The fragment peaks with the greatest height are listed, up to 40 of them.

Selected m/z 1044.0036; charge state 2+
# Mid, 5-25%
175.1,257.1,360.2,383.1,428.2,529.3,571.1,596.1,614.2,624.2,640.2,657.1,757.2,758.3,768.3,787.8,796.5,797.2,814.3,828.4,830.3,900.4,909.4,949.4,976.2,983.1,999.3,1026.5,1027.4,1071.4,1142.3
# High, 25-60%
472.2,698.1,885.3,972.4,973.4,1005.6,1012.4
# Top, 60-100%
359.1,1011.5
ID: SGSGANNSGVNAVSGAGLDLPDK, probability 90%
PTMs: none
Elemental formula: C84H139N27O35
Monoisotopic mass: 2085.9927 Da
Mass error: -0.0 ppm
Intensity explained: 37%
Cleavages seen: 7 of 22
Precursor neutral mass: 2085.993 Da
Stretches of unproven order: S1-A12, G17-D19, P21-K23
Explained peaks: 359.1 is y3; 360.2 is y3 M+1; 472.2 is y4; 571.1 is b7-NH3; 657.1 is b8-H2O; 757.2 is y7; 814.3 is b10-NH3; 828.4 is y8; 885.3 is y9; 972.4 is y10; 973.4 is y10 M+1; 999.3 is b12-NH3; 1071.4 is y11

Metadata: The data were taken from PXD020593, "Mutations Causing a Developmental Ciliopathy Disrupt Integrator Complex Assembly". Species in the dataset: Drosophila melanogaster and Homo sapiens. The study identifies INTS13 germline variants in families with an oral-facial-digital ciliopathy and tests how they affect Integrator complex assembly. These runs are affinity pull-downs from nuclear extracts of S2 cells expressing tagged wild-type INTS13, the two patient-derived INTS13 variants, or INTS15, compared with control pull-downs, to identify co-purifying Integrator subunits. Experimental condition: strain: S2. Protein cleavage by trypsin. Instrument of acquisition: Orbitrap Fusion. MS2 resolution: low (0.5 m/z tolerance).